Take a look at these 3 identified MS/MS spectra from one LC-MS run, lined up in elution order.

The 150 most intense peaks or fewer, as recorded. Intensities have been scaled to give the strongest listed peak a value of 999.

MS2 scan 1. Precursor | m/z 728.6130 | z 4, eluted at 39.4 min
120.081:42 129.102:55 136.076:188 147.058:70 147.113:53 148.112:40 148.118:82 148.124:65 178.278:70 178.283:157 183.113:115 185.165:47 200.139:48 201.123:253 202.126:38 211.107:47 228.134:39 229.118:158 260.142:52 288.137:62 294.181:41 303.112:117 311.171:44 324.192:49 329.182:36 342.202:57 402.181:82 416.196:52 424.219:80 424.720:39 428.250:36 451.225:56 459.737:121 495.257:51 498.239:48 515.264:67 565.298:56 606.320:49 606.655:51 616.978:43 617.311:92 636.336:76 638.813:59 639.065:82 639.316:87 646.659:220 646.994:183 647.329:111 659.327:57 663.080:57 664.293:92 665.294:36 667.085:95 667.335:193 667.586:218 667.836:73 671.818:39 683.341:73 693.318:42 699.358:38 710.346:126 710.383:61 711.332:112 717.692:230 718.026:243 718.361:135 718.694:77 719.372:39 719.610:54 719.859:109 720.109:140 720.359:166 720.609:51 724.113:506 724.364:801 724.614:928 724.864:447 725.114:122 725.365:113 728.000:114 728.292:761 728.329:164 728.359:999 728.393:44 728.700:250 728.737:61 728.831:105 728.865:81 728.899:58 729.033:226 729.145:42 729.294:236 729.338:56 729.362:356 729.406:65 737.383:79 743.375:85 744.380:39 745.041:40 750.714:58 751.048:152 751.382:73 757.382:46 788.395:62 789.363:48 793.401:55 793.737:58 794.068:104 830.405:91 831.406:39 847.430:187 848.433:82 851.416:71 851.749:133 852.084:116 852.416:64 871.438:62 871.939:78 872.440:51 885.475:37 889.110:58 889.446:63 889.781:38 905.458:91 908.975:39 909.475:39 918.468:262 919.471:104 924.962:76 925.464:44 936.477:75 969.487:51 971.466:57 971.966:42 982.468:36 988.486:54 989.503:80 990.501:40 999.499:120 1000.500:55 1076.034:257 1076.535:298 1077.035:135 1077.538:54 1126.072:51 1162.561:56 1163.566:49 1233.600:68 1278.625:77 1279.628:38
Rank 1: EVLC[+71.0371]QVPISTKEDIDYAAQTAAEAFK
Confidence: 0.90
Taxon: Bacillus subtilis
Ions assigned:
ion	m/z
precursor-NH3++++ iso1	724.61
precursor-NH3++++	724.36
precursor-H2O++++	724.11
precursor-NH3++++ iso2	724.86
y20-H2O++ iso1	1076.54
y9-H2O	918.47
y20-H2O++	1076.03
a2	201.12
immonium Y	136.08
y8-H2O	847.43
y7-NH3	720.36
b2	229.12
y20-H2O++ iso2	1077.04
precursor-NH3++++ iso3	725.11
y9-H2O++	459.74
int C[+71.0371]Q	303.11
y3++	183.11
y9-H2O iso1	919.47
b6	743.38
int C[+71.0371]QV	402.18
y8-H2O iso1	848.43
y8-H2O++	424.22
y10-H2O	989.50
y7	737.38
b15++ iso1	871.94
y6	636.34
y9	936.48
int VLC[+71.0371]Q	515.26
b15++	871.44
int LC[+71.0371]	288.14
b3	342.20
y5	565.30
y1-H2O	129.10
y20-H2O++ iso3	1077.54
b17++	988.49
y1	147.11
int LC[+71.0371]-CO	260.14
int LC[+71.0371]Q	416.20
y10-H2O++	495.26
b15++ iso2	872.44
b3-H2O	324.19
int QV-CO	200.14
b4-H2O	498.24
b2-H2O	211.11
b13++	757.38
immonium F	120.08
y2	294.18
y10-H2O iso1	990.50
y8-H2O++ iso1	424.72
b6 iso1	744.38
int QV	228.13
a2 iso1	202.13

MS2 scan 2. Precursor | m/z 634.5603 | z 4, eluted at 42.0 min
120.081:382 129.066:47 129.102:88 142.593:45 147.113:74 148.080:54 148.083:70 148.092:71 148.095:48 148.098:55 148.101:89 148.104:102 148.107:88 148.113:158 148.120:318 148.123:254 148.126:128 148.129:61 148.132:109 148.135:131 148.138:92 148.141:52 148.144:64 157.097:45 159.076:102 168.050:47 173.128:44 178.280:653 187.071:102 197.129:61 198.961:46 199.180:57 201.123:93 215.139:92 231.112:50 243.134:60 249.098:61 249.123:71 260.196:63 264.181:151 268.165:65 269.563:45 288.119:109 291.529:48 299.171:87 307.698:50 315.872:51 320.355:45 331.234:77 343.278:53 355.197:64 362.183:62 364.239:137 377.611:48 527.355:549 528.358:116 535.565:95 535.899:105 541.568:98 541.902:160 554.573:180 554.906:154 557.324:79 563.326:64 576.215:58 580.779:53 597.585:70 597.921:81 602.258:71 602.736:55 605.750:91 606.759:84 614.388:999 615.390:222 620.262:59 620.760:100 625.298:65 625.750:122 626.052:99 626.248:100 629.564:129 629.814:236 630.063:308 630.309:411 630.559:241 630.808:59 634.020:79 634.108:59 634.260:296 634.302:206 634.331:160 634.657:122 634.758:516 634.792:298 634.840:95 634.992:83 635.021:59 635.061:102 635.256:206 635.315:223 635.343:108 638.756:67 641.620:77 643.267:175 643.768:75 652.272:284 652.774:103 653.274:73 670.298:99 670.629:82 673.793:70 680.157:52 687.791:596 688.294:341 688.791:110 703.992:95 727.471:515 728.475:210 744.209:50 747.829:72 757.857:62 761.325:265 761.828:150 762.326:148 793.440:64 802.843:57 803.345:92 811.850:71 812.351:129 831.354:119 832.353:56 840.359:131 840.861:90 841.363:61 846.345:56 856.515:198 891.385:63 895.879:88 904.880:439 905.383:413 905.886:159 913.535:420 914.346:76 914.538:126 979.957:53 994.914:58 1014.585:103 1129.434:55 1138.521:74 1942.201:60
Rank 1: VGAQNM[+15.9949]HFEESGAFTGEISPVALK
Confidence: 0.90
Cleavages seen: 12 of 23; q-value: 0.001; Taxon: Bacillus subtilis
Ions assigned:
ion	m/z
y6	614.39
b13++	687.79
y5	527.36
y7	727.47
b17++	904.88
y9	913.54
b17++ iso1	905.38
precursor-NH3++++	630.31
immonium F	120.08
b13++ iso1	688.29
precursor-H2O++++	630.06
b12++	652.27
b14++	761.33
precursor-NH3++++ iso1	630.56
y6 iso1	615.39
y7 iso1	728.48
y8	856.52
b12-H2O++	643.27
b17++ iso2	905.89
y5++	264.18
b14++ iso1	761.83
b14++ iso2	762.33
y7++	364.24
b16++	840.36
b15++ iso1	812.35
y9 iso1	914.54
b16-H2O++	831.35
y5 iso1	528.36
b13++ iso2	688.79
int TGE	288.12
y10	1014.59
b12++ iso1	652.77
int TG	159.08
int GE	187.07
int IS	201.12
int EI-CO	215.14
b15-H2O++ iso1	803.35
b16++ iso1	840.86
a2	129.10
b17-H2O++	895.88
y3	331.23
b12-H2O++ iso1	643.77
b22++	1138.52
y1	147.11
b12++ iso2	653.27
int FT	249.12
b15++	811.85
int PVA	268.17
int SPVA	355.20
y2	260.20
b16++ iso2	841.36
int PV	197.13
int EI	243.13
precursor-NH3++++ iso2	630.81
b15-H2O++	802.84
int FT-H2O	231.11
y6++	307.70
int GA	129.07
b2	157.10
int IS-CO	173.13

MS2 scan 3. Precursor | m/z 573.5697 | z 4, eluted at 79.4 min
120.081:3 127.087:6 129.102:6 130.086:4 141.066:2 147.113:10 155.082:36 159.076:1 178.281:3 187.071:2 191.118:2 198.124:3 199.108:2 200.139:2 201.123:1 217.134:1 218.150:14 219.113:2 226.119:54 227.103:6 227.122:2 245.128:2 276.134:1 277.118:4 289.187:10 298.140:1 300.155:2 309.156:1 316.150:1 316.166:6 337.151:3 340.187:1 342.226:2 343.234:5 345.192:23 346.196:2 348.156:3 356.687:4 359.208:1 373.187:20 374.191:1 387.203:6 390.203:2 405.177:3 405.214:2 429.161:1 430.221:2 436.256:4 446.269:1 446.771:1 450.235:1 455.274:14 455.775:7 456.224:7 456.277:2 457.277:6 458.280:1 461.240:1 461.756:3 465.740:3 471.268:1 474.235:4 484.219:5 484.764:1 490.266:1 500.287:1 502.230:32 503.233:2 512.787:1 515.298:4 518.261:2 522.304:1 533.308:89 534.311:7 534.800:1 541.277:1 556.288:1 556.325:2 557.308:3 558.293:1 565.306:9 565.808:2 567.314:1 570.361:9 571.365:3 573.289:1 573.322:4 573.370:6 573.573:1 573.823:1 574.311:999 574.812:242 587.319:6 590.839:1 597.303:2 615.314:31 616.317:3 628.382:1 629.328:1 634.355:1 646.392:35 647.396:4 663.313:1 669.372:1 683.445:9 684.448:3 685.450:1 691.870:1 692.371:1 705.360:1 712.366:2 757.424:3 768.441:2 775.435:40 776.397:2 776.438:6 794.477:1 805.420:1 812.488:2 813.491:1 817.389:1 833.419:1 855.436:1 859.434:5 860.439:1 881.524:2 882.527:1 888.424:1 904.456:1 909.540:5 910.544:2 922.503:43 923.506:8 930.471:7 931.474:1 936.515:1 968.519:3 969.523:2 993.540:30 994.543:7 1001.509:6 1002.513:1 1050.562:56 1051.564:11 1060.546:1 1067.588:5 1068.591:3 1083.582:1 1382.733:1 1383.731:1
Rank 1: ADIFSAHLLVLSDPELLNPVK
Confidence: 0.90
Cleavages seen: 14 of 20; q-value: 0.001; Taxon: Bacillus subtilis
Ions assigned:
ion	m/z
y8++	455.27
y1	147.11
y6	683.45
y5	570.36
y8++ iso1	455.78
y1-H2O	129.10
y4	457.28
y3	343.23
y8	909.54
b10	1067.59
y1-NH3	130.09
immonium F	120.08
y6 iso1	684.45
b9	968.52
y5 iso1	571.37
b10 iso1	1068.59
y7	812.49
b2	187.07
b9 iso1	969.52
y8 iso1	910.54
b3	300.16
y8++ iso2	456.28
y6++	342.23
b13++	691.87
y8-H2O++	446.27
b11++	590.84
b13 iso1	1383.73
y9++	512.79
a2	159.08
y8-H2O++ iso1	446.77
b9++	484.76
y7-H2O	794.48
b8	855.44
b13	1382.73
precursor++++	573.57
b13++ iso1	692.37
y4 iso1	458.28
b12++	634.36
y7 iso1	813.49
precursor++++ iso1	573.82
y6 iso2	685.45

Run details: The sample under study is from Bacillus subtilis subsp. subtilis str. 168. Experimental condition: strain: 168; material: cells, soluble proteome; treatment: in-cell crosslinking with DSSO; extract: crosslinked peptides enriched by cation exchange and size exclusion chromatography. Proteolysis: trypsin. Acquisition instrument: Orbitrap Fusion Lumos.